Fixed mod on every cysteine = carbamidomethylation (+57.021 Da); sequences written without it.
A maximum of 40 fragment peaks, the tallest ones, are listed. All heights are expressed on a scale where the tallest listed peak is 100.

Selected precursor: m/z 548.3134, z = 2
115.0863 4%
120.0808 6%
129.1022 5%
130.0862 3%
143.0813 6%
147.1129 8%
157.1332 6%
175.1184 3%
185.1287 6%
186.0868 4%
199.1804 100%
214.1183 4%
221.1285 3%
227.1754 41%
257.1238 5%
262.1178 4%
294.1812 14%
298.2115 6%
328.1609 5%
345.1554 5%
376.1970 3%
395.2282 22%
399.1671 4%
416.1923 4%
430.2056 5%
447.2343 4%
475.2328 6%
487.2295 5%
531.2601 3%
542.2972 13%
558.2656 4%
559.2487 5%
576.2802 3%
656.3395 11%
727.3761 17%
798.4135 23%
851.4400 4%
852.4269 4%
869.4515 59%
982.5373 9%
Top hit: LLAAANFTFK (prob. 0.99)
Mods: none | Calculated monoisotopic mass: 1094.6124 Da | Explained intensity: 87% | Backbone bonds with an ion: 9 of 9
Peaks accounted for:
115.0863 4% "int. AA-28"
120.0808 6% "F immonium"
129.1022 5% "y1-18"
130.0862 3% "y1-17"
143.0813 6% "int. AA"
147.1129 8% "y1"
157.1332 6% "int. LA-28"
175.1184 3% "?"
185.1287 6% "int. LA"
186.0868 4% "int. AN"
199.1804 100% "a2"
214.1183 4% "int. AAA"
221.1285 3% "?"
227.1754 41% "b2"
257.1238 5% "int. AAN"
262.1178 4% "int. NF"
294.1812 14% "y2"
298.2115 6% "b3"
328.1609 5% "int. AAAN"
345.1554 5% "?"
376.1970 3% "?"
395.2282 22% "y3"
399.1671 4% "?"
416.1923 4% "?"
430.2056 5% "?"
447.2343 4% "?"
475.2328 6% "?"
487.2295 5% "?"
531.2601 3% "?"
542.2972 13% "y4"
558.2656 4% "?"
559.2487 5% "?"
576.2802 3% "?"
656.3395 11% "y5"
727.3761 17% "y6"
798.4135 23% "y7"
851.4400 4% "y8-18"
852.4269 4% "y8-17"
869.4515 59% "y8"
982.5373 9% "y9"

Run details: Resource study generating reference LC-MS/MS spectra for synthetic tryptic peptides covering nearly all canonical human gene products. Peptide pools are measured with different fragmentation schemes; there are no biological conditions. Method used for fragmentation: HCD. No biological sample was used; the peptides were synthesised.